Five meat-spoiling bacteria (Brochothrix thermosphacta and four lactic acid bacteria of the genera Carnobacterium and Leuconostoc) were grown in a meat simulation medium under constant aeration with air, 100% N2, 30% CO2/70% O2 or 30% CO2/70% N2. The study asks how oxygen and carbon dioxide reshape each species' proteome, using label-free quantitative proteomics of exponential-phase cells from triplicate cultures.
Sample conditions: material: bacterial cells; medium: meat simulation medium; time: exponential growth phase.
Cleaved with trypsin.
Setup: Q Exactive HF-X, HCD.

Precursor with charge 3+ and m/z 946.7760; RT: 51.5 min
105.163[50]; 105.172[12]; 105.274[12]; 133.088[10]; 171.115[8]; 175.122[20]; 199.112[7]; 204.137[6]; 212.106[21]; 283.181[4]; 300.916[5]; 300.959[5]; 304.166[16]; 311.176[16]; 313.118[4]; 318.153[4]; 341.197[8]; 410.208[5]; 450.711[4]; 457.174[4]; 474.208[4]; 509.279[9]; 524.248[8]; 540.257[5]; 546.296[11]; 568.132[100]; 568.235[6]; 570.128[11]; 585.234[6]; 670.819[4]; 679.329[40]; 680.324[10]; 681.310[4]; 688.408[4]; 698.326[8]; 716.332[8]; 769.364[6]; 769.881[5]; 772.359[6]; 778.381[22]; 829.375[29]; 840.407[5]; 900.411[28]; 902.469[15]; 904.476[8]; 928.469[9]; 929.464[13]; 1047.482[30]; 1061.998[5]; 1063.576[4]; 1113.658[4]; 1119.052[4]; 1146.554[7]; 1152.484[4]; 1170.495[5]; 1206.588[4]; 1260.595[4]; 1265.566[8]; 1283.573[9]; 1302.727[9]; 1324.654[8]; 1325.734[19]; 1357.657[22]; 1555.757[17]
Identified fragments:
204.137  y2
311.176  int PNV
313.118  b4-H2O
318.153  int M(+15.99)GL
341.197  y3
410.208  int PTPN
450.711  y9²⁺
457.174  b6-H2O
509.279  int PTPNV
524.248  y10²⁺
585.234  b7-H2O
670.819  y13-NH3²⁺
679.329  y13²⁺
698.326  b8-H2O
716.332  b8
772.359  y7
778.381  y15²⁺
829.375  y8
900.411  y9
1047.482  y10
1061.998  y20²⁺
1146.554  y11
1152.484  b12-H2O
1170.495  b12
1260.595  y12
1265.566  b13-H2O
1283.573  b13
1357.657  y13
1555.757  y15
Candidate sequences:
#1 GGTDGSQLSYM(+15.99)GLPTPNVFAGGENMHGK | fairly confident
Chemical formula: C120H184N34O42S2 | Theoretical neutral mass: 2837.2749 Da | Precursor error: +11.0 ppm | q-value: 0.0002 | Source protein: Peptidase T (pepT, A0A1D2LGF3) | Protein positions: 354-381 | Order not fixed by the main ion series: G1-L8, S9-G12, P14-T15, G22-M25, G27-K28